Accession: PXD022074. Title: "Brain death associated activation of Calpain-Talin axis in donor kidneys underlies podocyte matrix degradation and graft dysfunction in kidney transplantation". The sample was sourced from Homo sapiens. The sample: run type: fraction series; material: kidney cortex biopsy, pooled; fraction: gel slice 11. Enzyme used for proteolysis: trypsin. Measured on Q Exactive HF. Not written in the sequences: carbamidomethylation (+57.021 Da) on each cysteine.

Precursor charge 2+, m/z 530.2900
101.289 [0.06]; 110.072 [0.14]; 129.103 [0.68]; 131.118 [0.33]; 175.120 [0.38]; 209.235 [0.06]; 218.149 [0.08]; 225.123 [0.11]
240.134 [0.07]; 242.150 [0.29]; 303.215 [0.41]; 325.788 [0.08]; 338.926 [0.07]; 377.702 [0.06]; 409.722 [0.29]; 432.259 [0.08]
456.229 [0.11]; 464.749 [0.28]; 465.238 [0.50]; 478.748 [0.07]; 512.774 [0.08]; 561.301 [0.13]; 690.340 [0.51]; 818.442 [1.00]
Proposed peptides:
1. LQKEEEKR - high, 90%
Modifications: none; Precursor mass error: -6.2 ppm; Intensity explained: 68%; Bonds covered: 6 of 7; From protein: Golgi resident protein GCP60 (ACBD3, Q9H3P7); Species: Homo sapiens; Measured neutral mass: 1058.565 Da
Peak annotations:
175.12  y1+
225.12  b2-NH3+
242.15  b2+
303.22  y2+
409.72  y6++
432.26  y3+
464.75  y7-H2O++
465.24  y7-NH3++
561.30  y4+
690.34  y5+
818.44  y6+